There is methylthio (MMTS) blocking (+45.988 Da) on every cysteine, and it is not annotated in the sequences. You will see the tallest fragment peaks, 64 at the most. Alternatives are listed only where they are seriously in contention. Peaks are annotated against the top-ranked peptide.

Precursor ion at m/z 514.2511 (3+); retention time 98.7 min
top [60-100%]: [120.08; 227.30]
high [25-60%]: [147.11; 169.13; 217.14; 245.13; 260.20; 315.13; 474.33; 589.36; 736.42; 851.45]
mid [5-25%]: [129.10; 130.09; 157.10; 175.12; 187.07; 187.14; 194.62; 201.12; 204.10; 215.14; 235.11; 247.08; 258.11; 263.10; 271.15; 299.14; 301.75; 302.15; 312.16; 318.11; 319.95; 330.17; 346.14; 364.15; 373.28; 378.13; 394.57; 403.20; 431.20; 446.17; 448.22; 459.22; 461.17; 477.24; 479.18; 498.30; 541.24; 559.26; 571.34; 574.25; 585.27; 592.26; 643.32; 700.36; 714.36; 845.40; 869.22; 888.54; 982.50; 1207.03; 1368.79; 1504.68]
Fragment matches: y1 +K at 147.11, y2 +L at 260.20, y3 +L at 373.28, y3++ at 187.14, y4 +T at 474.33, y5 +D at 589.36, y6 +F at 736.42, y7 +D at 851.45, y8 +M at 982.50, b2 +IM at 245.13, b3 +G at 302.15, b4 +E at 431.20, b5 +Q at 559.26, y1-H2O at 129.10, y1-NH3 at 130.09, y5-H2O at 571.34, b5-H2O at 541.24, a2 at 217.14, a4 at 403.20, GE internal at 187.07, TL internal at 215.14, DF-CO internal at 235.11, MD internal at 247.08, EQ internal at 258.11, DF internal at 263.10, DTL-H2O internal at 312.16, GEQ internal at 315.13, MGE internal at 318.11, DTL internal at 330.17, FDT-H2O internal at 346.14, FDT internal at 364.15, DFD internal at 378.13, MGEQ internal at 446.17, FDTL internal at 477.24, DFDT internal at 479.18, imm. F at 120.08
Sequence: IMGEQMDFDTLLK
Certainty: 0.99
Lower-ranked matches: none
Chemical formula: C67H109N15O22S2 | Share of listed intensity explained: 73% | Residues whose order the peaks leave open: I1-M2

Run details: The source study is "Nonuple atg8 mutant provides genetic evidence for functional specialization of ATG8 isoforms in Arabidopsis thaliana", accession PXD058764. The origin of the sample is Arabidopsis thaliana. The sample: strain: Col-0; material: seedlings, 7-day-old; extract: streptavidin pull-down of biotinylated proteins, on-bead trypsin digest. The peptides come from proteins digested with trypsin. Precursors were fragmented using HCD; instrument: Orbitrap Exploris 480.